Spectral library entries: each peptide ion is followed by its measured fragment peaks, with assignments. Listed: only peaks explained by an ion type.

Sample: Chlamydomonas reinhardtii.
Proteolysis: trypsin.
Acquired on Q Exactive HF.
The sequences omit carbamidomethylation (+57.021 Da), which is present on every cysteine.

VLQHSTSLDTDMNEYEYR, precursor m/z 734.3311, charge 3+
175.119/209 "y(1)"
338.181/170 "y(2)"
467.232/148 "y(3)"
478.275/94 "b(4)"
565.315/99 "b(5)"
630.288/573 "y(4)"
759.329/675 "y(5)"
856.343/452 "y(6)-NH3"
873.366/999 "y(6)"
981.513/590 "b(9)"
1004.422/530 "y(7)"
1119.452/469 "y(8)"
Confidence: 0.99

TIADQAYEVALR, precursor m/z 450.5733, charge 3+
136.076/316 "imm(Y)"
175.119/260 "y(1)"
187.144/195 "a(2)"
288.204/106 "y(2)"
300.154/51 "int. IAD"
315.130/115 "int. ADQ"
359.239/289 "y(3)"
458.309/603 "y(4)"
569.341/226 "y(5)-H2O"
587.349/999 "y(5)"
750.416/607 "y(6)"
821.453/268 "y(7)"
Confidence: 0.99